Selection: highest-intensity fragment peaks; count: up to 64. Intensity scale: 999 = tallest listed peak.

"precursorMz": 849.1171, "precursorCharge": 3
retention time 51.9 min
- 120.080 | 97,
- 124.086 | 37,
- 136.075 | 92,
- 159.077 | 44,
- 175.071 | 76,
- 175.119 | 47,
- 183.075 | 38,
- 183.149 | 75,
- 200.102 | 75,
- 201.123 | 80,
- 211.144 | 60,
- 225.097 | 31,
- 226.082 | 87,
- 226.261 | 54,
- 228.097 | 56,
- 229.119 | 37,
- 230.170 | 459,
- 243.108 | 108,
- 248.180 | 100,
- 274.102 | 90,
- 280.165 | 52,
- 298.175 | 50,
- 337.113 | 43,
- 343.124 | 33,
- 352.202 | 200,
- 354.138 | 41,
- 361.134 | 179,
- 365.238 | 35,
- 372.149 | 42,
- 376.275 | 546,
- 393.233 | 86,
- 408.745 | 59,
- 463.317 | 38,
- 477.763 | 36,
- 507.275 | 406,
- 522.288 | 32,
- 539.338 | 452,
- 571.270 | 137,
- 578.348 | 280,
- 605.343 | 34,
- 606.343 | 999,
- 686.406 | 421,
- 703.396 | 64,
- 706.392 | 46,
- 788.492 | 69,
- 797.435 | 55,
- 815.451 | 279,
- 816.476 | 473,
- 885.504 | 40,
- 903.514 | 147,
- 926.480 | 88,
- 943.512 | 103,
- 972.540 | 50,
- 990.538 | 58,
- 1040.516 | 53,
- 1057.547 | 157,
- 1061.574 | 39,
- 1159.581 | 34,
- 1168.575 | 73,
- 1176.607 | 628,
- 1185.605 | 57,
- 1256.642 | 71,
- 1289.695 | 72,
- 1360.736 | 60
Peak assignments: {"120.080": "imm F", "136.075": "imm Y", "159.077": "internal SA", "175.071": "internal SS", "183.149": "internal PI-CO", "200.102": "internal AQ", "201.123": "internal IS", "211.144": "internal PI", "229.119": "internal DI", "230.170": "intact tag", "243.108": "internal QN", "274.102": "internal SAD", "280.165": "internal PIS-H2O", "298.175": "internal PIS", "354.138": "internal NQE-H2O", "361.134": "internal SSAD", "365.238": "a1", "372.149": "internal NQE", "376.275": "y1", "393.233": "b1", "507.275": "b2", "539.338": "y2", "571.270": "internal PISSAD", "578.348": "a3", "606.343": "b3", "686.406": "y3", "703.396": "b4", "797.435": "y4-H2O", "815.451": "y4", "816.476": "b5", "885.504": "b6-H2O", "903.514": "b6", "926.480": "y5-NH3", "943.512": "y5", "972.540": "b7-H2O", "990.538": "b7", "1040.516": "y6-NH3", "1057.547": "y6", "1061.574": "b8", "1159.581": "b9-NH3", "1168.575": "y7-NH3", "1176.607": "b9", "1185.605": "y7", "1256.642": "y8", "1289.695": "b10", "1360.736": "b11"}
Suggested sequence: [TMT6plex]-YNVPISSADIAQNQEFYK[TMT6plex]
Confidence: 99%
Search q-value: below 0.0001; From protein: Forkhead box protein P1 (FOXP1, Q9H334); Species: Homo sapiens; Measured neutral mass: 2544.329 Da

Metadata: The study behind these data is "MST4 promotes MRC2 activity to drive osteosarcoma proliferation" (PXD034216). The sample material stems from Homo sapiens. Recorded for this sample: strain: SaOS-2; material: osteosarcoma cells; tmt mix: MST4 overexpression and empty vector control, three replicates each. The sample was digested using trypsin. Spectra were recorded on Orbitrap Fusion using HCD fragmentation.